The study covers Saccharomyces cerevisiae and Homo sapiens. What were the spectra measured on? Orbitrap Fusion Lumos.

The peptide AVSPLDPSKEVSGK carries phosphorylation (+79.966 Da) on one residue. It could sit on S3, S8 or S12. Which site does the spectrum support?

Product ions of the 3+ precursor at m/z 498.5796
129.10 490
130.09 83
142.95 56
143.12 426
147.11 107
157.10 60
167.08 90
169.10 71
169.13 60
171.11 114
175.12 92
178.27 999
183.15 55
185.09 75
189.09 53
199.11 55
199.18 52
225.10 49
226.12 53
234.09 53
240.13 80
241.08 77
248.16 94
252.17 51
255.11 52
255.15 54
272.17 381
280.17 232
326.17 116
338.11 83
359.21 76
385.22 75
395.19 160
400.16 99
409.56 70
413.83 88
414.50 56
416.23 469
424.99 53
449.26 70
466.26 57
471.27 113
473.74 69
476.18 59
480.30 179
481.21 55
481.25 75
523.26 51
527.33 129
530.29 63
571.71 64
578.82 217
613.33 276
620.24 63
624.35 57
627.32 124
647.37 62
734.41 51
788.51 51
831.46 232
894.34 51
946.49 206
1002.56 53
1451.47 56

The modification is assigned to S3: AVS[+79.9663]PLDPSKEVSGK. The evidence from y(8)²⁺ at 416.23, y(11)²⁺ at 578.82 and y(8) at 831.46 fits S3 and not S8. Ion(s) y(8)²⁺ at 416.23, y(11)²⁺ at 578.82 and y(8) at 831.46: match for S3, no match for S12.

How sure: 0.99
Identified fragments: y(1)-H2O at 129.10, y(1)-NH3 at 130.09, a(2) at 143.12, y(1) at 147.11, b(2) at 171.11, b(3)-H3PO4 at 240.13, int. PLD at 326.17, b(3) at 338.11, y(8)²⁺ at 416.23, y(9)²⁺ at 473.74, y(10)²⁺ at 530.29, y(11)²⁺ at 578.82, y(12)-H3PO4²⁺ at 613.33, y(6) at 647.37, y(7) at 734.41, y(8) at 831.46, y(9) at 946.49